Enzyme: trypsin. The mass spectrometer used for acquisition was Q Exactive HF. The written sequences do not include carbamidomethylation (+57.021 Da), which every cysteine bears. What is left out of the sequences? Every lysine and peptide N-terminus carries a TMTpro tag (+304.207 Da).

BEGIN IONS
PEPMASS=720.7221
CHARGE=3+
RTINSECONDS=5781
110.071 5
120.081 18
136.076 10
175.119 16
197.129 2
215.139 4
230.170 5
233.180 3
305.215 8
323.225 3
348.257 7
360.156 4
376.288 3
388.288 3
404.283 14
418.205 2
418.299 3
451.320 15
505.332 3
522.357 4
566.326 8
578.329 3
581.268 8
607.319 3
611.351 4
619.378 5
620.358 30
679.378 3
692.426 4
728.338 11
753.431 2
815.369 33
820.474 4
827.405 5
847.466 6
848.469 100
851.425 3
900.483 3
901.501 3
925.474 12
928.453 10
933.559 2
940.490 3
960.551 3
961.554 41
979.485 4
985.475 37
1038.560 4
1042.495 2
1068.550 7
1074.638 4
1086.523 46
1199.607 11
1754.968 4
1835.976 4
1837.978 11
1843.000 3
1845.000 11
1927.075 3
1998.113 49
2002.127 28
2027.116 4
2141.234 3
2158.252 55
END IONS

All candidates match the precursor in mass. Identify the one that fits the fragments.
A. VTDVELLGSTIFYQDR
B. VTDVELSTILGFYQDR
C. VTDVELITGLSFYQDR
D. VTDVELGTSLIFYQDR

Candidate C.

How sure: near certain
Peaks accounted for: 175.119 y1 +R, 418.205 y3 +QD, 581.268 y4 +Y, 728.338 y5 +F, 815.369 y6 +S, 928.453 y7 +L, 985.475 y8 +G, 1086.523 y9 +T, 1199.607 y10 +I, 404.283 b1 +V, 505.332 b2 +T, 620.358 b3 +D, 848.469 b5 +VE, 961.554 b6 +L, 1074.638 b7 +I, 376.288 a1, 820.474 a5, 933.559 a6, 197.129 int IT-H2O, 215.139 int IT, 120.081 imm(F), 136.076 imm(Y), 305.215 cleaved tag